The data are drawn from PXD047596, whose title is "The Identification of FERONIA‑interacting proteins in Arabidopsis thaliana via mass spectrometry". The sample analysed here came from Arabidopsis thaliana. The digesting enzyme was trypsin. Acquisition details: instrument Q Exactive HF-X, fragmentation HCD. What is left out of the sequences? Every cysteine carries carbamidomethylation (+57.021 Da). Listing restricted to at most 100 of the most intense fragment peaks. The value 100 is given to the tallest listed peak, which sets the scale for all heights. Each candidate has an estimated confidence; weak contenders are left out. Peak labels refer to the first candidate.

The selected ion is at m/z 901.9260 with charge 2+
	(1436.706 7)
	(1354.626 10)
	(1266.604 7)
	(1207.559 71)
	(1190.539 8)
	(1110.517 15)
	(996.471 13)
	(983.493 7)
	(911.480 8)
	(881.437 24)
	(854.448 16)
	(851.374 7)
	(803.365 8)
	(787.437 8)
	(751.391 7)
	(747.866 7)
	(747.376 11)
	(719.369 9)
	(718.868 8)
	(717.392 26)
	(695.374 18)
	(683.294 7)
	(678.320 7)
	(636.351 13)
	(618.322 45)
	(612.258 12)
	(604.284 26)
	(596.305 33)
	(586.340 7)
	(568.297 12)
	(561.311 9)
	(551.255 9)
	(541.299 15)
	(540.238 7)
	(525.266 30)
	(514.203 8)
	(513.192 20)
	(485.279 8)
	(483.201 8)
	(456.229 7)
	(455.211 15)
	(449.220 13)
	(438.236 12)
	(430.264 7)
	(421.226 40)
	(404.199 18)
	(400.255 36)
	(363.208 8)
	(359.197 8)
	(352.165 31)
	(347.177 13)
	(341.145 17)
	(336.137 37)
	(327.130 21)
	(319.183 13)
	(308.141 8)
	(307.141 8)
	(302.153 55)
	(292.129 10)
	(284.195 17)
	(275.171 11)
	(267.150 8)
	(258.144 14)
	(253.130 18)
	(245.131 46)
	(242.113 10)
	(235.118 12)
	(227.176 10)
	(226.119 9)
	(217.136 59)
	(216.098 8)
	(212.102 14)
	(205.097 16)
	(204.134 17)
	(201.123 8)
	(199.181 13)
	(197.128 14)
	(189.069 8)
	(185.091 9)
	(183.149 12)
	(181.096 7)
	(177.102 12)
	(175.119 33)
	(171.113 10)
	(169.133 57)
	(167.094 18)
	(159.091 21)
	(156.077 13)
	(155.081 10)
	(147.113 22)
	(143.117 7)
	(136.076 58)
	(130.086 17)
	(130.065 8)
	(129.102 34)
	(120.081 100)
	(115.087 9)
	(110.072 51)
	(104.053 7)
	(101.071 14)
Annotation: y1 +K at 147.113, y2 +Q at 275.171, y3 +Y at 438.236, y4 +S at 525.266, y5 +A at 596.305, y6 +V at 695.374, y8 +GE at 881.437, y9 +D at 996.471, y10 +N at 1110.517, y11^2 +P at 604.284, y12 +F at 1354.626, b2 +LM at 245.131, b3 +G at 302.153, b4 +F at 449.220, b11 at 1207.559, y1-H2O at 129.102, y1-NH3 at 130.086, y2-NH3 at 258.144, a2 at 217.136, a4 at 421.226, internal PND at 327.130, internal MGF at 336.137, internal GFF at 352.165, internal PNDGE at 513.192, Imm-Q at 101.071, Imm-M at 104.053, Imm-F at 120.081, Imm-Y at 136.076
Peptide: LMGFFPNDGEVASYQK, firm, 99%
Intensity explained: 48%
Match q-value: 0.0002
Order taken from the database: L1-M2, G9-E10